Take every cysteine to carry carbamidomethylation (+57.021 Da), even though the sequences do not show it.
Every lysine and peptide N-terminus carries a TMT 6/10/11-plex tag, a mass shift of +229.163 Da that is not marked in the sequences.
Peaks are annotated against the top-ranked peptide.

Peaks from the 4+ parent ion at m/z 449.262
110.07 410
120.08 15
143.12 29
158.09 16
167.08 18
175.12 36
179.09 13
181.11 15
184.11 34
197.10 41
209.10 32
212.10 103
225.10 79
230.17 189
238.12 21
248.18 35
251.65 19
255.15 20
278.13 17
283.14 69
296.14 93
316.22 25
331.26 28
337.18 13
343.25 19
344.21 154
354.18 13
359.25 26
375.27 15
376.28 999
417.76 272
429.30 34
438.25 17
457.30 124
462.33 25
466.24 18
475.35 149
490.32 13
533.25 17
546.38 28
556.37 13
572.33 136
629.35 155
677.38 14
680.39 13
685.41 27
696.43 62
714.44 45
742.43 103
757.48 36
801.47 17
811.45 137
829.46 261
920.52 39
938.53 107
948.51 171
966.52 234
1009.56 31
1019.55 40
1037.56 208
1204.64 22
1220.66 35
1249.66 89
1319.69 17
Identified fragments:
| m/z | ion |
|---|---|
| 376.28 | y1 |
| 475.35 | y2 |
| 546.38 | y3 |
| 757.48 | y5 |
| 344.21 | b1 |
| 457.30 | b2 |
| 572.33 | b3 |
| 629.35 | b4 |
| 742.43 | b5 |
| 829.46 | b6 |
| 966.52 | b7 |
| 1037.56 | b8 |
| 1319.69 | b11 |
| 359.25 | y1-NH3 |
| 811.45 | b6-H2O |
| 948.51 | b7-H2O |
| 1019.55 | b8-H2O |
| 316.22 | a1 |
| 429.30 | a2 |
| 714.44 | a5 |
| 801.47 | a6 |
| 938.53 | a7 |
| 1009.56 | a8 |
| 181.11 | internal-HA-CO |
| 184.11 | internal-PN-CO |
| 197.10 | internal-SH-CO |
| 209.10 | internal-HA |
| 212.10 | internal-PN |
| 225.10 | internal-SH |
| 278.13 | internal-SHA-H2O |
| 283.14 | internal-APN |
| 296.14 | internal-SHA |
| 354.18 | internal-APNA |
| 110.07 | H immonium |
| 230.17 | cleaved tag |
Candidates:
  NLDGISHAPNAVK: secure, 99%
Monoisotopic mass: 1793.0201 Da | Explained intensity: 82% | Organism: Homo sapiens | Residues whose order the peaks leave open: P9-N10

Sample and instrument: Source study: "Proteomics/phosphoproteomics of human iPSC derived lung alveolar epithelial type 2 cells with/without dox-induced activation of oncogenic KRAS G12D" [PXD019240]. The material is from Homo sapiens. Sample details: strain: iPSC line with NKX2-1 GFP and SFTPC tdTomato reporters; material: iPSC-derived alveolar epithelial type 2 cells; genotype: doxycycline-inducible KRAS G12D in AAVS1; extract: whole proteome; tmt mix: doxycycline vs vehicle. Digest: trypsin. Analysis was carried out on Q Exactive HF-X. Fragment peaks have been charge-reduced to 1+ wherever their charge could be determined.